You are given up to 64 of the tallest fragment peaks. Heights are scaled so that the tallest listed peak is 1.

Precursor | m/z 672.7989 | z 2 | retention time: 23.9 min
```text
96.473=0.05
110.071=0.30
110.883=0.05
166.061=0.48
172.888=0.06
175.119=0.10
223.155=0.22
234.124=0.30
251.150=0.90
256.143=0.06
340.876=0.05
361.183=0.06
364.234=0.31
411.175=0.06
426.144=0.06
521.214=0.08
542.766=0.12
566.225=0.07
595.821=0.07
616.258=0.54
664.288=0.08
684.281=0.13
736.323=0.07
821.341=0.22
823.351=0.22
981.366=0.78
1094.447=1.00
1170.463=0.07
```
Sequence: IHLC(+57.02)HYC(+57.02)GER
Assignment confidence: 99%
Other candidates: none close
Precursor mass error: -2.3 ppm
Bonds covered: 8 of 9
From protein: Zinc finger and BTB domain-containing protein 25 (ZBTB25, P24278)
Position in protein: 237-246
Taxon: Homo sapiens
Observed mass: 1343.583 Da
Order not shown by the fragments: G8-E9
Explained peaks:
- 175.119: y1
- 361.183: y3
- 521.214: y4
- 684.281: y5
- 821.341: y6
- 411.175: y6^2
- 981.366: y7
- 1094.447: y8
- 616.258: y9^2
- 251.150: b2
- 364.234: b3
- 223.155: a2
- 664.288: precursor-17^2
- 110.071: H immonium

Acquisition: This sample is of Homo sapiens origin. Sample details: strain: U2OS; treatment: untreated; time: 0 h; extract: His10-SUMO-2 conjugate purification (denaturing). Digested with trypsin. Note that fragmentation was by HCD.